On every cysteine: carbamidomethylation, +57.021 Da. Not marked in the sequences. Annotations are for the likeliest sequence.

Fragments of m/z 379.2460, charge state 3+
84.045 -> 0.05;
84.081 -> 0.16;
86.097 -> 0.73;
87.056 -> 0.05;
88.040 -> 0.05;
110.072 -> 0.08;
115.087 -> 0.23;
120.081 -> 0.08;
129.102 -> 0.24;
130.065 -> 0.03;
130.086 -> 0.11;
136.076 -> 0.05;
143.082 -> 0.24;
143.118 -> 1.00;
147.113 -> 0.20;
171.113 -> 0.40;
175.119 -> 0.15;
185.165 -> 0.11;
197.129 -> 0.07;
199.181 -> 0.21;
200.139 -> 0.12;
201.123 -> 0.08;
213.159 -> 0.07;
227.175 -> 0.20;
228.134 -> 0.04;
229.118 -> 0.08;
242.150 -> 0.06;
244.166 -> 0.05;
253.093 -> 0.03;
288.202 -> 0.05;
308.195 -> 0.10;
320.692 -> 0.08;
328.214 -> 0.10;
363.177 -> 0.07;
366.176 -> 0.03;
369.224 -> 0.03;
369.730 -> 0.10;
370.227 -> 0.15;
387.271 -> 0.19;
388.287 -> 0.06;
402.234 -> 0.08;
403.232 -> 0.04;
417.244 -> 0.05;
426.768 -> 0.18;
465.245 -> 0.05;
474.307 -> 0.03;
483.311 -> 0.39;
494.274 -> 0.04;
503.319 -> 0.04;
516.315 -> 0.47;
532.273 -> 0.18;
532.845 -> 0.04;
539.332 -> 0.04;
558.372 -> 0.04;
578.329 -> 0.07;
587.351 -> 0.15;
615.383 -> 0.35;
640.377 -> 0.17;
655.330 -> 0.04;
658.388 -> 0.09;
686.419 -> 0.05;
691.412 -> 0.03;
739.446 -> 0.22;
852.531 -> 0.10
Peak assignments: {"y1 +K": 147.113, "y4 +DIK": 503.319, "y5 +H": 640.377, "y5++": 320.692, "y6 +V": 739.446, "y6++": 370.227, "y7 +L": 852.531, "y7++": 426.768, "y8++ +I": 483.311, "y9++ +V": 532.845, "b2 +AV": 171.113, "y1-H2O": 129.102, "y1-NH3": 130.086, "y8-H2O++": 474.307, "a2": 143.118, "int. VI-CO": 185.165, "int. IL-CO": 199.181, "int. DI-CO": 201.123, "int. VI": 213.159, "int. IL": 227.175, "int. DI": 229.118, "int. HD": 253.093, "int. HDI": 366.176, "int. LVHD": 465.245, "int. HDIK": 494.274, "imm. K-NH3": 84.081, "imm. L/I": 86.097, "imm. D": 88.040, "imm. H": 110.072}
Best hit: AVILVHDIKK
Certainty: 99%
Chemical formula: C53H94N14O13
Mass error: +3.2 ppm
Source protein: Activating signal cointegrator 1 complex subunit 3 (ASCC3, Q8N3C0)
Organism: Homo sapiens
Measured neutral mass: 1134.716 Da

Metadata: The sample comes from Homo sapiens. Recorded for this sample: material: glioblastoma cell line cells. These are HCD spectra.